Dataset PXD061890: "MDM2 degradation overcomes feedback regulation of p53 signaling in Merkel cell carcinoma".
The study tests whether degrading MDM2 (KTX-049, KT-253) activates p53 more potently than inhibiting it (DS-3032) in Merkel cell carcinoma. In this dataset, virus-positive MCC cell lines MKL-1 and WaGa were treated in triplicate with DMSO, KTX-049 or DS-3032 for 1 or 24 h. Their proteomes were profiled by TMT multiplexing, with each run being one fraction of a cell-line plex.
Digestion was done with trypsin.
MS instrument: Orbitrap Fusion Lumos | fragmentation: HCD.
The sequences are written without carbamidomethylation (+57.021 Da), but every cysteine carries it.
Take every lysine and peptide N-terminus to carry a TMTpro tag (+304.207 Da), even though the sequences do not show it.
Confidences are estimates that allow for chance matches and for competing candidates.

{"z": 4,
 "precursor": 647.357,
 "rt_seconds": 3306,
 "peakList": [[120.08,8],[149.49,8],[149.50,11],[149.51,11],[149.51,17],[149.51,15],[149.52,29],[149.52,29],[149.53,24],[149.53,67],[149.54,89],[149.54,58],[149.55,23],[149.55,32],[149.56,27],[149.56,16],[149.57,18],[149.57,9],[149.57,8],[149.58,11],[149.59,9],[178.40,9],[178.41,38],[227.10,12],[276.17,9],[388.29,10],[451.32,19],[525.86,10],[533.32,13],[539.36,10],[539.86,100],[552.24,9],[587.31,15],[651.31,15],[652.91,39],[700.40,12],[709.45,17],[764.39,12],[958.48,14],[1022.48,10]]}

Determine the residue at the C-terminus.
R = arginine.

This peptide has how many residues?
A total of 16 residues.

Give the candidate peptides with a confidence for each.
DILKPEIM(+15.99)EEIVM(+15.99)ETR (0.99)

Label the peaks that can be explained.
y2 at 276.17; b2 at 533.32; b4++ at 539.86; y4 at 552.24; y5-CH4SO at 587.31; y5 at 651.31; b6++ at 652.91; y6-CH4SO at 700.40; b7++ at 709.45; y6 at 764.39; y8-CH4SO at 958.48; y8 at 1022.48

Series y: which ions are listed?
y2, y4, y5, y6 and y8.